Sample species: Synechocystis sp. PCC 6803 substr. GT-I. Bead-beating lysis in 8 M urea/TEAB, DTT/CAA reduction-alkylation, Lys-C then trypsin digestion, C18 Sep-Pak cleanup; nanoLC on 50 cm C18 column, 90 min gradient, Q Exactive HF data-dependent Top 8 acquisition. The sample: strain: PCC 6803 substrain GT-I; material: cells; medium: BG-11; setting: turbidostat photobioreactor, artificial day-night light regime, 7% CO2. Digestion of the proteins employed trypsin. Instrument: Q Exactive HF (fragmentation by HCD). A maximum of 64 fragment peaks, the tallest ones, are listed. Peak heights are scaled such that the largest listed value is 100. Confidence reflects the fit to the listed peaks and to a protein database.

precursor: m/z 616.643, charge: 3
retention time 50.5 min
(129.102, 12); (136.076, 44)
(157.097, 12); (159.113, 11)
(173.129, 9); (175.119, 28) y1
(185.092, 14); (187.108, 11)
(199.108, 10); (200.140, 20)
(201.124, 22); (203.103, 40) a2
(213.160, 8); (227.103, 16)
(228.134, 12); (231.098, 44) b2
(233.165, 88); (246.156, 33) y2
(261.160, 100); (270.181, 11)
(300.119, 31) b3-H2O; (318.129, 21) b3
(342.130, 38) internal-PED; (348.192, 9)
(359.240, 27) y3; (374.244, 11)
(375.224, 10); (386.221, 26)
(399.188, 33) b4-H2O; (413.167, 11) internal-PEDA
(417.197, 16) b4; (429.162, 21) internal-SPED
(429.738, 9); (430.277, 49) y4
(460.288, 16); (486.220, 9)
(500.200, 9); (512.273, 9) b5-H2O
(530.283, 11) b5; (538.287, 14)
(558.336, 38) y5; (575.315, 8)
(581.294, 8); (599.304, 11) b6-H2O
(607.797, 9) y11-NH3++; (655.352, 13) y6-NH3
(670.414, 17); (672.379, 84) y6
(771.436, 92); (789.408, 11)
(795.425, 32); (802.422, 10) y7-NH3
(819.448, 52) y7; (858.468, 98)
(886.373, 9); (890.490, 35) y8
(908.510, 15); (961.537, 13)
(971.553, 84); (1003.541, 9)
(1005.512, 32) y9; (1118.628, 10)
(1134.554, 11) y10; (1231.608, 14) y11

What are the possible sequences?
TESVISPEDAFNQAIAR (0.99)
Another precursor seems to contribute: IFISPVDSVVR, 2+, precursor 616.36. Ions: 261.160 (b2) | 374.244 (b3) | 460.288 (y4) | 575.315 (y5) | 771.436 (y7) | 858.468 (y8) | 971.553 (y9) | 1118.628 (y10)